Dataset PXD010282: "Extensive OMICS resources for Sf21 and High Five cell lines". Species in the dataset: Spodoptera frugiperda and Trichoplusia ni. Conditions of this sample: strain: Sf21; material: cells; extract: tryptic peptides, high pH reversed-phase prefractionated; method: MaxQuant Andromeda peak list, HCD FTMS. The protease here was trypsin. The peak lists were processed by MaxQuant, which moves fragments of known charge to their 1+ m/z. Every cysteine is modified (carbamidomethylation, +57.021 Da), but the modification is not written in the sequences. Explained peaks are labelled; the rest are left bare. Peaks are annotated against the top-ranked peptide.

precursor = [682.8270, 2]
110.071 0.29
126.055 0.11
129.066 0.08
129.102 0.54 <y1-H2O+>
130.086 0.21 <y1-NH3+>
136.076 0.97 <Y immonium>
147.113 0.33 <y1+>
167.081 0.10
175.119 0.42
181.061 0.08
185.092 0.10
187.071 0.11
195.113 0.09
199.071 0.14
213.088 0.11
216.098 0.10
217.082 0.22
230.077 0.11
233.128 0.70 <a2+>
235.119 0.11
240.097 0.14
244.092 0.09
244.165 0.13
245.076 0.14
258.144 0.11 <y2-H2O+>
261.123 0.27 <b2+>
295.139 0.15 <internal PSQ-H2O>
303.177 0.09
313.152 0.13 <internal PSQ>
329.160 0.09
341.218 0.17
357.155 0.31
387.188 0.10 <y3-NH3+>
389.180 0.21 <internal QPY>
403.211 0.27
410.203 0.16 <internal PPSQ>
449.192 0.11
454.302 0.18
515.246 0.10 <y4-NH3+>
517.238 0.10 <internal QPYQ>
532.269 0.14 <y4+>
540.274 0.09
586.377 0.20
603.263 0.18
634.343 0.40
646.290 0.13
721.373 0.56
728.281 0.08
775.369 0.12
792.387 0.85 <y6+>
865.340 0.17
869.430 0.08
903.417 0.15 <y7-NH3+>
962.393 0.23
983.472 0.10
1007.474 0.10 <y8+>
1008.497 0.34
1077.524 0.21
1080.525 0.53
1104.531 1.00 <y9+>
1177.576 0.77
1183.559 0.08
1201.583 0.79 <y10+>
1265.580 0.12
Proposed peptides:
#1 YPPSQPYQQEK	0.99
Modifications: none; Chemical formula: C62H89N15O20; Precursor mass error: -1.0 ppm; Share of listed intensity explained: 46%; Backbone bonds with an ion: 6 of 10; Order taken from the database: S4-Q5, P6-Y7, Q8-E10